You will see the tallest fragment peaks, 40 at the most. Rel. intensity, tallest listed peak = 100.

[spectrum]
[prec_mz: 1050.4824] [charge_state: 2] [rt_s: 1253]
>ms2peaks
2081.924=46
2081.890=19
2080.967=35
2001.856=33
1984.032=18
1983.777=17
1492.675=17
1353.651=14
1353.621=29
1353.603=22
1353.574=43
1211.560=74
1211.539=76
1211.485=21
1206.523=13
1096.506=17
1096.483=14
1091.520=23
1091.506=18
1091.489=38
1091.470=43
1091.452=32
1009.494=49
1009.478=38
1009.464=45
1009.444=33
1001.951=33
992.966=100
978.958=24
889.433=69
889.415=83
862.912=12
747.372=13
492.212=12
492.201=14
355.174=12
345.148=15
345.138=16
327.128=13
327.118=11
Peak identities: {"b3-H2O+": 327.13, "b3+": 345.14, "b4+": 492.21, "b6+": 747.37, "b15++": 862.91, "y8+": 889.42, "b17++": 992.97, "b8+": 1009.48, "y10+": 1091.47, "b9+": 1096.51, "y11+": 1206.52, "b10+": 1211.54, "y12+": 1353.57, "b12+": 1353.60, "y13-NH3+": 1492.68}
Best candidate: DTQFVRFDSDAASQRMEP (high)
PTMs: none
Elemental formula: C88H134N26O32S
Precursor mass error: +5.9 ppm
Intensity explained: 41%
Cleavages seen: 10 of 17
From protein: HLA class I histocompatibility antigen, A alpha chain (HLA-A, P04439)
Protein positions: 54-71
Protein's organism: Homo sapiens

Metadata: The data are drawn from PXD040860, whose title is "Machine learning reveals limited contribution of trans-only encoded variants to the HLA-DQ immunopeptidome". Sample organism: Homo sapiens. Conditions of this sample: run type: fraction series; strain: IHW09031; material: HLA-homozygous B lymphoblastoid cells; medium: RPMI with 15% fetal bovine serum and sodium pyruvate; extract: HLA-DQ-bound peptides (SPVL3 antibody affinity eluate); fraction: RP-HPLC fraction 20. Protease digestion: not performed. Measured on TripleTOF 5600.